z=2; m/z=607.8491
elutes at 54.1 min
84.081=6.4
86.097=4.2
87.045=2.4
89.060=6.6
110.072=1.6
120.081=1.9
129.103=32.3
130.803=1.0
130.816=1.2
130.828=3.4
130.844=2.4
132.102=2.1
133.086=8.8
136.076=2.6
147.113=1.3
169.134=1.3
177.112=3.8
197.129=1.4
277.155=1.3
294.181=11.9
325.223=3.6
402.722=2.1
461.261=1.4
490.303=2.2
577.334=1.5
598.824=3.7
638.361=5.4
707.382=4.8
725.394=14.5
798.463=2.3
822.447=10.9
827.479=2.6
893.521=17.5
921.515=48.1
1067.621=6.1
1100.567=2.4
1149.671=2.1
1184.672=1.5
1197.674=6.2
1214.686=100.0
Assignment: SPRTPVSPVKF
Conf.: strong, 90%
Calculated monoisotopic mass: 1213.6819 Da
Precursor mass error: +1.4 ppm
Intensity explained: 69%
Backbone bonds with an ion: 4 of 10
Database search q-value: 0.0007
Organism: Homo sapiens
Precursor neutral mass: 1213.684 Da
Order taken from the database: S1-V6, K10-F11
Fragment annotation: imm(K-NH3) at 84.081; imm(F) at 120.081; y2-NH3 at 277.155; y2 at 294.181; PVK internal at 325.223; b8-H2O^2 at 402.722; b9^2 at 461.261; y4 at 490.303; y5 at 577.334; b6 at 638.361; b7-H2O at 707.382; b7 at 725.394; b8 at 822.447; a9 at 893.521; b9 at 921.515; prec at 1214.686

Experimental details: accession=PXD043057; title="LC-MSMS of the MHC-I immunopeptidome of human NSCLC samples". The sample was taken from Homo sapiens. Experimental condition: material: lung tumor tissue; clinical group: non-small cell lung carcinoma; extract: MHC class I immunoprecipitation (W6/32), eluted peptides. No digest: the peptides were measured without adding a protease. Data acquired on orbitrap.